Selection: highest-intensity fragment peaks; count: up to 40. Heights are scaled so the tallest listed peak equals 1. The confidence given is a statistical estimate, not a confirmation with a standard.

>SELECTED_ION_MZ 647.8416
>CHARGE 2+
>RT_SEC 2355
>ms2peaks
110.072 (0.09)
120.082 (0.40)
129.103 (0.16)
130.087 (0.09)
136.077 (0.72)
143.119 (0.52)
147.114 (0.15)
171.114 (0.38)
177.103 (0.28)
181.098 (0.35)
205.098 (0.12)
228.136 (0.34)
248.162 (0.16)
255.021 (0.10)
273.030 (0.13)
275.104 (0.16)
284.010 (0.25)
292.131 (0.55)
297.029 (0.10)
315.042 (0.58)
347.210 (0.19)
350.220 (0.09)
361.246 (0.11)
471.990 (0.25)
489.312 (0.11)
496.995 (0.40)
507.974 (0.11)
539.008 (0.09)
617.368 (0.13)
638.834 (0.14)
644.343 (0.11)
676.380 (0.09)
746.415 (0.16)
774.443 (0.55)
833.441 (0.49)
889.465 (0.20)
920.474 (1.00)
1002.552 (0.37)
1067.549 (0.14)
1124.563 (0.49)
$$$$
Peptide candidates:
* GLGFSSEQQLTK - almost certain, 99%
Modified residues: none
Mass error: +9.4 ppm
Intensity explained: 53%
From protein: Homer protein homolog 2 (HOMER2, Q9NSB8)
Observed mass: 1293.669 Da
Matched peaks: 120.082: F immonium | 129.103: y1-H2O | 130.087: y1-NH3 | 143.119: a2 | 147.114: y1 | 171.114: b2 | 177.103: internal GF-CO | 205.098: internal GF | 228.136: b3 | 248.162: y2 | 292.131: internal GFS | 361.246: y3 | 617.368: y5 | 638.834: precursor-H2O++ | 746.415: y6 | 833.441: y7 | 920.474: y8 | 1067.549: y9 | 1124.563: y10

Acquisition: Species sampled: Homo sapiens. Fragmentation method: HCD.